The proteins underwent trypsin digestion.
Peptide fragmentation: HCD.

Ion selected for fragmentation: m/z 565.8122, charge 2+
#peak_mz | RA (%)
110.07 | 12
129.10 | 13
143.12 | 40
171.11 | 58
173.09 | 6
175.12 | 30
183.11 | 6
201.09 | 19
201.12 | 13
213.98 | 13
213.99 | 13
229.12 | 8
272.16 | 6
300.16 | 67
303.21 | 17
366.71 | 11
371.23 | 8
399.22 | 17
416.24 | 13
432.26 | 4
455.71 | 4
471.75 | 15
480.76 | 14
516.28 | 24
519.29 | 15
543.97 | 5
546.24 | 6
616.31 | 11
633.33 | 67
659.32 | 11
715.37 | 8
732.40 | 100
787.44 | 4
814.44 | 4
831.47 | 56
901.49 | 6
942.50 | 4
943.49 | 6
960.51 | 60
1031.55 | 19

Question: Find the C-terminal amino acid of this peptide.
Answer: R = arginine.

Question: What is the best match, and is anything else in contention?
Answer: VAEVVNSEKR
Chance of being right: 99%
Other contenders: -

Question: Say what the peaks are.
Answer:
ion	m/z
a2	143.12
b2	171.11
internal AE-CO	173.09
y1	175.12
internal AE	201.09
internal EV-CO	201.12
internal EV	229.12
a3	272.16
b3	300.16
y2	303.21
y6++	366.71
a4	371.23
b4	399.22
y7++	416.24
y3	432.26
y8-H2O++	471.75
y8++	480.76
y9++	516.28
y4	519.29
y5-NH3	616.31
y5	633.33
y6-NH3	715.37
y6	732.40
y7-NH3	814.44
y7	831.47
y8-H2O	942.50
y8-NH3	943.49
y8	960.51
y9	1031.55
Another precursor seems to contribute: RMEELHNQEVQKR (3+, m/z 566.29): b4 546.24, b5 659.32, y6 787.44, y7 901.49